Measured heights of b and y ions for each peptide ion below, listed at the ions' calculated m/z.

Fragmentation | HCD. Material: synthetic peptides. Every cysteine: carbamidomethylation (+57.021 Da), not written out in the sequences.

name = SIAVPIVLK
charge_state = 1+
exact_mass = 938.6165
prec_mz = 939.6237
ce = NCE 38
# | Mass | intensity | label
---: | ---: | ---: | ---:
1 | 147.113 | 17 | y(1)
2 | 201.123 | 78 | b(2)
3 | 260.197 | 22 | y(2)
4 | 272.160 | 100 | b(3)
5 | 359.265 | 32 | y(3)
6 | 371.229 | 13 | b(4)
7 | 569.402 | 30 | y(5)

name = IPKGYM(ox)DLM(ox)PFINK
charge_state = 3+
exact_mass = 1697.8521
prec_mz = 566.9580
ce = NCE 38
# | Mass | intensity | label
---: | ---: | ---: | ---:
1 | 147.113 | 22 | y(1)
2 | 211.144 | 8 | b(2)
3 | 261.156 | 95 | y(2)
4 | 261.158 | 95 | y(4)++
5 | 309.684 | 17 | y(5)++
6 | 339.239 | 6 | b(3)
7 | 353.683 | 1 | b(6)++
8 | 374.240 | 48 | y(3)
9 | 383.202 | 2 | y(6)++
10 | 396.261 | 2 | b(4)
11 | 411.197 | 23 | b(7)++
12 | 467.739 | 2 | b(8)++
13 | 521.308 | 22 | y(4)
14 | 559.324 | 4 | b(5)
15 | 618.361 | 100 | y(5)
16 | 706.359 | 6 | b(6)
17 | 744.865 | 1 | y(12)++
18 | 765.396 | 12 | y(6)
19 | 793.391 | 13 | y(13)++
20 | 821.386 | 39 | b(7)
21 | 878.480 | 1 | y(7)
22 | 934.470 | 8 | b(8)
23 | 993.507 | 2 | y(8)
24 | 1081.506 | 2 | b(9)

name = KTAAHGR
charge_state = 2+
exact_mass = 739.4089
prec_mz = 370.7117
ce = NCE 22
# | Mass | intensity | label
---: | ---: | ---: | ---:
1 | 175.119 | 3 | y(1)
2 | 220.622 | 1 | y(4)++
3 | 230.150 | 6 | b(2)
4 | 232.140 | 3 | y(2)
5 | 256.140 | 5 | y(5)++
6 | 301.187 | 1 | b(3)
7 | 306.664 | 14 | y(6)++
8 | 369.199 | 12 | y(3)
9 | 372.224 | 2 | b(4)
10 | 440.236 | 13 | y(4)
11 | 509.283 | 1 | b(5)
12 | 511.274 | 62 | y(5)
13 | 566.305 | 1 | b(6)
14 | 612.321 | 100 | y(6)

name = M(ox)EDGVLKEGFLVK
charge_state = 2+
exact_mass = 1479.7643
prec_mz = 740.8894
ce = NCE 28
# | Mass | intensity | label
---: | ---: | ---: | ---:
1 | 147.113 | 62 | y(1)
2 | 246.181 | 52 | y(2)
3 | 277.085 | 34 | b(2)
4 | 359.265 | 17 | y(3)
5 | 392.112 | 38 | b(3)
6 | 449.134 | 24 | b(4)
7 | 467.292 | 2 | y(8)++
8 | 488.226 | 1 | b(9)++
9 | 506.334 | 7 | y(4)
10 | 545.337 | 49 | y(10)++
11 | 548.202 | 37 | b(5)
12 | 561.760 | 10 | b(10)++
13 | 563.355 | 34 | y(5)
14 | 602.850 | 52 | y(11)++
15 | 618.302 | 14 | b(11)++
16 | 661.286 | 24 | b(6)
17 | 667.372 | 11 | y(12)++
18 | 667.837 | 7 | b(12)++
19 | 692.398 | 42 | y(6)
20 | 789.381 | 7 | b(7)
21 | 820.493 | 59 | y(7)
22 | 918.424 | 11 | b(8)
23 | 933.577 | 100 | y(8)
24 | 975.445 | 7 | b(9)
25 | 1032.645 | 12 | y(9)
26 | 1089.667 | 49 | y(10)
27 | 1122.514 | 26 | b(10)
28 | 1204.694 | 44 | y(11)
29 | 1235.598 | 34 | b(11)
30 | 1333.736 | 6 | y(12)
31 | 1334.666 | 25 | b(12)

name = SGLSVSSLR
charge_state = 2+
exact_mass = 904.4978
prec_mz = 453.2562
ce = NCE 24
# | Mass | intensity | label
---: | ---: | ---: | ---:
1 | 145.061 | 5 | b(2)
2 | 175.119 | 4 | y(1)
3 | 258.145 | 20 | b(3)
4 | 281.171 | 1 | y(5)++
5 | 345.177 | 9 | b(4)
6 | 375.235 | 8 | y(3)
7 | 381.229 | 7 | y(7)++
8 | 444.245 | 18 | b(5)
9 | 462.267 | 59 | y(4)
10 | 561.336 | 37 | y(5)
11 | 648.367 | 100 | y(6)
12 | 761.452 | 5 | y(7)
13 | 818.473 | 3 | y(8)

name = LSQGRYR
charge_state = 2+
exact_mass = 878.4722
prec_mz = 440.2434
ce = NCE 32
# | Mass | intensity | label
---: | ---: | ---: | ---:
1 | 175.119 | 100 | y(1)
2 | 201.123 | 37 | b(2)
3 | 276.156 | 11 | y(4)++
4 | 338.182 | 14 | y(2)
5 | 340.185 | 54 | y(5)++
6 | 383.701 | 76 | y(6)++
7 | 542.305 | 28 | b(5)
8 | 551.305 | 9 | y(4)
9 | 679.363 | 14 | y(5)
10 | 705.368 | 26 | b(6)

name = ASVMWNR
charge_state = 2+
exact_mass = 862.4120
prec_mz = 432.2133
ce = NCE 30
# | Mass | intensity | label
---: | ---: | ---: | ---:
1 | 159.076 | 14 | b(2)
2 | 175.119 | 12 | y(1)
3 | 258.145 | 12 | b(3)
4 | 289.162 | 7 | y(2)
5 | 303.644 | 5 | y(4)++
6 | 475.241 | 67 | y(3)
7 | 606.282 | 100 | y(4)
8 | 705.350 | 41 | y(5)
9 | 792.382 | 12 | y(6)

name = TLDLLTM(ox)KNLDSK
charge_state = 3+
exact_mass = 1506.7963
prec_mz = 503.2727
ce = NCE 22
# | Mass | intensity | label
---: | ---: | ---: | ---:
1 | 147.113 | 1 | y(1)
2 | 215.139 | 13 | b(2)
3 | 234.145 | 6 | y(2)
4 | 330.166 | 3 | b(3)
5 | 349.172 | 1 | y(3)
6 | 426.218 | 1 | y(7)++
7 | 443.250 | 1 | b(4)
8 | 476.742 | 3 | y(8)++
9 | 523.781 | 1 | b(9)++
10 | 533.284 | 5 | y(9)++
11 | 556.334 | 1 | b(5)
12 | 576.299 | 1 | y(5)
13 | 580.323 | 1 | b(10)++
14 | 589.826 | 7 | y(10)++
15 | 637.837 | 3 | b(11)++
16 | 647.340 | 100 | y(11)++
17 | 703.882 | 9 | y(12)++
18 | 704.394 | 5 | y(6)
19 | 851.429 | 1 | y(7)
20 | 952.477 | 1 | y(8)
21 | 1046.555 | 1 | b(9)

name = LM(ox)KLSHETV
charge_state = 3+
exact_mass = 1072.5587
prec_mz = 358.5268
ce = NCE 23
# | Mass | intensity | label
---: | ---: | ---: | ---:
1 | 118.086 | 50 | y(1)
2 | 219.134 | 8 | y(2)
3 | 261.127 | 17 | b(2)
4 | 363.702 | 17 | b(6)++
5 | 407.227 | 9 | y(7)++
6 | 428.223 | 54 | b(7)++
7 | 478.747 | 100 | b(8)++
8 | 480.745 | 50 | y(8)++

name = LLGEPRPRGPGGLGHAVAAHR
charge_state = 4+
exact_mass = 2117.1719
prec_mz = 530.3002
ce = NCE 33
# | Mass | intensity | label
---: | ---: | ---: | ---:
1 | 175.119 | 16 | y(1)
2 | 227.175 | 4 | b(2)
3 | 277.164 | 3 | y(5)++
4 | 284.197 | 1 | b(3)
5 | 312.178 | 5 | y(2)
6 | 312.682 | 3 | y(6)++
7 | 381.212 | 4 | y(7)++
8 | 383.215 | 10 | y(3)
9 | 454.252 | 40 | y(4)
10 | 484.936 | 1 | y(15)+++
11 | 498.948 | 36 | b(15)+++
12 | 522.627 | 15 | b(16)+++
13 | 523.286 | 6 | y(11)++
14 | 553.320 | 38 | y(5)
15 | 555.650 | 4 | b(17)+++
16 | 569.320 | 10 | y(17)+++
17 | 600.323 | 1 | y(13)++
18 | 624.358 | 24 | y(6)
19 | 631.342 | 13 | y(19)+++
20 | 650.878 | 3 | b(13)++
21 | 666.393 | 3 | b(6)
22 | 669.037 | 8 | y(20)+++
23 | 679.389 | 100 | b(14)++
24 | 726.900 | 1 | y(15)++
25 | 747.918 | 26 | b(15)++
26 | 783.437 | 9 | b(16)++
27 | 818.438 | 2 | y(8)
28 | 904.008 | 2 | b(19)++